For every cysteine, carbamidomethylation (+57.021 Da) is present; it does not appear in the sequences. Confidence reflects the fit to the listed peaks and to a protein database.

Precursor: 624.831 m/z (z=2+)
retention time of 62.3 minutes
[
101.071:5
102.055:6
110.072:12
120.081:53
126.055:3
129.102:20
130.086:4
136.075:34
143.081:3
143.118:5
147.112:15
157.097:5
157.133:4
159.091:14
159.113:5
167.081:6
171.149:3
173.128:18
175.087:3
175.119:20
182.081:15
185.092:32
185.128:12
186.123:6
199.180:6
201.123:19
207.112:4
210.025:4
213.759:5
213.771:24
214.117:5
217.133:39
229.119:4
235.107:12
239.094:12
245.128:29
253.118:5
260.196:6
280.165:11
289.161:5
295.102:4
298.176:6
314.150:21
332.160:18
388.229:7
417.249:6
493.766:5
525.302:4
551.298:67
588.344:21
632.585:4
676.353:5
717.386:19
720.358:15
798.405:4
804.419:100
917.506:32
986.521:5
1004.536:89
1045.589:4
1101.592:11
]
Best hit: FPSISESLVNR, high
Elemental formula: C55H89N15O18
Explained intensity: 70%
Cleavages seen: 9 of 10
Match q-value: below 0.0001
Measured neutral mass: 1247.647 Da
Fragment ions: 175.119 y1 +R | 289.161 y2 +N | 388.229 y3 +V | 588.344 y5 +SL | 717.386 y6 +E | 804.419 y7 +S | 917.506 y8 +I | 1004.536 y9 +S | 1101.592 y10 +P | 551.298 y10^2+ | 245.128 b2 +FP | 332.160 b3 +S | 986.521 y9-H2O | 493.766 y9-H2O^2+ | 314.150 b3-H2O | 217.133 a2 | 157.097 internal-PS-CO | 167.081 internal-PS-H2O | 173.128 internal-SI-CO | 185.092 internal-PS | 186.123 internal-VN-CO | 201.123 internal-SI | 214.117 internal-VN | 280.165 internal-PSI-H2O | 298.176 internal-PSI | 102.055 Imm-E | 120.081 Imm-F

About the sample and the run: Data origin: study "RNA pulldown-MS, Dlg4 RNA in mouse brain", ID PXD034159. The sample was prepared from Mus musculus. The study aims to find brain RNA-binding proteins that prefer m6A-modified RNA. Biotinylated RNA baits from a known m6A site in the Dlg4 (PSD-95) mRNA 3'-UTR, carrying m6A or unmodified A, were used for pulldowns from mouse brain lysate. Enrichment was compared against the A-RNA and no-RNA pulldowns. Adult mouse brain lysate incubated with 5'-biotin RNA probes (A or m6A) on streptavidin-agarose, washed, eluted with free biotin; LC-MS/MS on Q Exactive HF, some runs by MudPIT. The peptides result from digestion with trypsin. The mass spectrometer was Q Exactive HF.